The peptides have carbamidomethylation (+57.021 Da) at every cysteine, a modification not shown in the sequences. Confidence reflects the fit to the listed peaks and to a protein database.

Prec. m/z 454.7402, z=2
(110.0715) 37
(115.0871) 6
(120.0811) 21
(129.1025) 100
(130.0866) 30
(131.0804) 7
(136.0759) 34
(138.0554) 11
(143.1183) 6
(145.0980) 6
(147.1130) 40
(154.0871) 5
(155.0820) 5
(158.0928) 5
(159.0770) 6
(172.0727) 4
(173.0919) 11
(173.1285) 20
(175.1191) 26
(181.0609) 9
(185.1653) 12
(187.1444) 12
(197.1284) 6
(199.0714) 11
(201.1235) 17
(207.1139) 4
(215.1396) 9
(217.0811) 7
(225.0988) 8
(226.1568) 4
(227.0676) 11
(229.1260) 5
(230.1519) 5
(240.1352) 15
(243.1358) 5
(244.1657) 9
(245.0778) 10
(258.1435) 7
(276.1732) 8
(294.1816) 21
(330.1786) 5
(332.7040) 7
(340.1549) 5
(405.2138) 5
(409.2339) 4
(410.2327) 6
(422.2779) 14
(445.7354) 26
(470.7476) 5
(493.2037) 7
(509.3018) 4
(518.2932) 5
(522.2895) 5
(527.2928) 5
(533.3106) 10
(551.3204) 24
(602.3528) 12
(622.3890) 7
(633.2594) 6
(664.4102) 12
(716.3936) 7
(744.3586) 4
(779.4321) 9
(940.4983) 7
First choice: EDLEKFK [99%]
Modifications: none | Molecular formula: C41H65N9O14 | Share of listed intensity explained: 47% | Bonds covered: 6 of 6 | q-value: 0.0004 | Observed mass: 907.466 Da
Assigned peaks: 120.08 is F immonium | 129.10 is y1-H2O | 130.09 is y1-NH3 | 147.11 is y1 | 217.08 is a2 | 227.07 is b2-H2O | 245.08 is b2 | 276.17 is y2-H2O | 294.18 is y2 | 332.70 is y5 2+ | 340.15 is b3-H2O | 405.21 is internal-EKF | 422.28 is y3 | 445.74 is precursor-H2O 2+ | 533.31 is y4-H2O | 551.32 is y4 | 664.41 is y5 | 744.36 is b6-H2O | 779.43 is y6

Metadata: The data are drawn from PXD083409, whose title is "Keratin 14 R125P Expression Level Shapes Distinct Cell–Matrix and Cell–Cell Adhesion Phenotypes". The biological source of the sample is Homo sapiens. The study asks how the expression level of the dominant keratin 14 R125P mutation, which causes epidermolysis bullosa simplex, reshapes the adhesome and matrisome. Integrin adhesion complexes were isolated from isogenic human keratinocyte lines expressing defined ratios of wild-type and mutant K14 and quantified by label-free spectral-count proteomics. Conditions of this sample: material: integrin adhesion complexes from keratinocytes; time: 72 h culture; extract: DTBP-crosslinked integrin adhesion complex isolation, in-gel trypsin digestion. Proteins were digested with trypsin. The spectra were recorded on Q Exactive HF.